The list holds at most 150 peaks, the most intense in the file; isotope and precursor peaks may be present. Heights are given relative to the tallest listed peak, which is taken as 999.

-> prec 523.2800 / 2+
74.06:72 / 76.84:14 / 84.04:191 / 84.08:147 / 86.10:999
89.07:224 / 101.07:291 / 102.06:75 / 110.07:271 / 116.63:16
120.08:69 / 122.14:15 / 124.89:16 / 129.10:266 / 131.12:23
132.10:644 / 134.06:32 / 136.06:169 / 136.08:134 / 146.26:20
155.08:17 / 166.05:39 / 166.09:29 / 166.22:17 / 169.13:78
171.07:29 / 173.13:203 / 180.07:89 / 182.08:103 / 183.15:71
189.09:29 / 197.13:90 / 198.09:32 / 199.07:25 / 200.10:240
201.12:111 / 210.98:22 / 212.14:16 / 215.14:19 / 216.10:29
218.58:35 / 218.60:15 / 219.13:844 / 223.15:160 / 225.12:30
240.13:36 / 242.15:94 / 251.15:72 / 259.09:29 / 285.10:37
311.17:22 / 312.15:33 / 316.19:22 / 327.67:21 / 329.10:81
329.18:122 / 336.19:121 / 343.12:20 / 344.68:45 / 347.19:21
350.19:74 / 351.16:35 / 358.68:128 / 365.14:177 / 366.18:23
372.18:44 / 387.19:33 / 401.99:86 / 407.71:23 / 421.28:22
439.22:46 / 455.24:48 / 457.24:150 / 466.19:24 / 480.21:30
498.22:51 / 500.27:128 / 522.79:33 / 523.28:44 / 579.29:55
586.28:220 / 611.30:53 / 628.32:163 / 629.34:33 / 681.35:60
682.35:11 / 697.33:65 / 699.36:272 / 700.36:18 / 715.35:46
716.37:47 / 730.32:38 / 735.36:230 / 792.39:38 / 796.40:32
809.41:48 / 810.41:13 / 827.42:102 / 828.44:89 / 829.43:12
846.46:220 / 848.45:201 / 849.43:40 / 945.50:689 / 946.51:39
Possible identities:
  AQKEELQSL, very strong
Mods: none; Molecular formula: C44H76N12O17; Share of listed intensity explained: 49%; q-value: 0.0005; From protein: Pre-B-cell leukemia transcription factor-interacting protein 1 (PBXIP1, Q96AQ6); Residues: 291-299; Order taken from the database: A1-Q2, K3-E4
Identified fragments:
| m/z | ion |
|---|---|
| 86.10 | L/I immonium |
| 219.13 | y2 |
| 132.10 | y1 |
| 101.07 | Q immonium |
| 699.36 | b6 |
| 200.10 | b2 |
| 846.46 | y7 |
| 586.28 | b5 |
| 84.04 | E-H2O immonium |
| 457.24 | b4 |
| 84.08 | K-NH3 immonium |
| 500.27 | internal KEEL |
| 329.18 | y3-H2O |
| 201.12 | y2-H2O |
| 827.42 | b7 |
| 828.44 | y7-H2O |
| 102.06 | E immonium |
| 350.19 | b6++ |
| 681.35 | b6-H2O |
| 809.41 | b7-H2O |
| 439.22 | b4-H2O |
| 372.18 | internal EEL |
| 523.28 | precursor++ |
| 387.19 | internal KEE |
| 311.17 | b3-NH3 |
| 347.19 | y3 |
| 700.36 | b6 13C |
| 810.41 | b7-H2O 13C |
| 829.43 | y7-H2O 13C |
| 682.35 | b6-H2O 13C |

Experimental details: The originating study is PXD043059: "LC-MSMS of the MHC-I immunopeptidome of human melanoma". The material is from Homo sapiens. Experimental condition: extract: MHC class I immunoprecipitated peptides. There was no protease digestion in this experiment. The experiment used orbitrap as its mass spectrometer.